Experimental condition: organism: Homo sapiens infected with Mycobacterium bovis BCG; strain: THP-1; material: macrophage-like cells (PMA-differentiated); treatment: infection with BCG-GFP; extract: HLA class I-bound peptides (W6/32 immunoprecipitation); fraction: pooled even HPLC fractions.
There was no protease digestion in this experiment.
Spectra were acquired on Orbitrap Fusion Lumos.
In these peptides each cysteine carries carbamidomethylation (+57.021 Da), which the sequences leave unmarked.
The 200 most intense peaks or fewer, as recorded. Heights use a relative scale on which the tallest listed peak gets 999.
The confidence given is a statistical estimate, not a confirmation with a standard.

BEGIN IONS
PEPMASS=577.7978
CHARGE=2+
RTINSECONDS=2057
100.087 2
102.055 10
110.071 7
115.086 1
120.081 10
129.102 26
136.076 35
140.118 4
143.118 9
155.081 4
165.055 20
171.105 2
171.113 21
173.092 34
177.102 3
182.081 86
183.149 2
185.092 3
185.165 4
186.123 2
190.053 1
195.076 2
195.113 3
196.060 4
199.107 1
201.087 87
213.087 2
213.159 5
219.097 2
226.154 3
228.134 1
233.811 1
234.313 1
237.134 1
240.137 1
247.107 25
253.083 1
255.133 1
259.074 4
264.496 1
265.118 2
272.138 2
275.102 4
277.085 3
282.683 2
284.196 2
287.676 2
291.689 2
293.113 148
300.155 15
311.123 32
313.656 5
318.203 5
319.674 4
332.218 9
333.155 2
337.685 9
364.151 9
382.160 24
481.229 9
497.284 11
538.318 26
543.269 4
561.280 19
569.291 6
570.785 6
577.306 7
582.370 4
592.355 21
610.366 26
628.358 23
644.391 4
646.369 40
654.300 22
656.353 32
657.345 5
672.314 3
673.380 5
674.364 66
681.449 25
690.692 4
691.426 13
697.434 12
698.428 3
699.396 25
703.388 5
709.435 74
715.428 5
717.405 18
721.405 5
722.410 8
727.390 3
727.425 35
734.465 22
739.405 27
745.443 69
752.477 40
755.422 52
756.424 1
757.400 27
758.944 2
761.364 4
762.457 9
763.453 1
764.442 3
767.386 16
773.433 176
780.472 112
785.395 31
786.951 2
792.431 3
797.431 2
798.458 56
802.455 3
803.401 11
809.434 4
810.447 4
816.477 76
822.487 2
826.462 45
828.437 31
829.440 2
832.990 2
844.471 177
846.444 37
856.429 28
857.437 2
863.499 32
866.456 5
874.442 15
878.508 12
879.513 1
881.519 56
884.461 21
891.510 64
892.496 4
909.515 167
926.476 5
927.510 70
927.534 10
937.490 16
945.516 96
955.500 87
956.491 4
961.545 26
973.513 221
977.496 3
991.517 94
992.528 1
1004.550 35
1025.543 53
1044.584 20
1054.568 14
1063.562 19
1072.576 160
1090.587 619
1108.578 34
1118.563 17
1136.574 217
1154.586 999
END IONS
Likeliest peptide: EM[+15.9949]RKIVAEY
Match probability: 99%
Formula: C50H83N13O16S
Mass error: +0.8 ppm
Bonds covered: 8 of 8
Assigned peaks: y1 182.081, y2 311.123, y3 382.160, y4 481.229, y6 722.410, y7 878.508, y8 1025.543, b2 277.085, b4 561.280, b5 674.364, b5++ 337.685, b6 773.433, b7 844.471, b8 973.513, y2-H2O 293.113, y3-H2O 364.151, y8-CH4SO 961.545, b2-CH4SO 213.087, b2-H2O 259.074, b4-CH4SO 497.284, b4-H2O 543.269, b4-H2O++ 272.138, b5-CH4SO 610.366, b5-H2O 656.353, b6-CH4SO 709.435, b6-H2O 755.422, b7-CH4SO 780.472, b7-H2O 826.462, b8-CH4SO 909.515, b8-H2O 955.500, b8-NH3 956.491, a1 102.055, a5 646.369, a6 745.443, a7 816.477, a8 945.516, parent 1154.586, IVA internal 284.196, VAE internal 300.155, imm(Y) 136.076, b6-H2O isotope 756.424, y7 isotope 879.513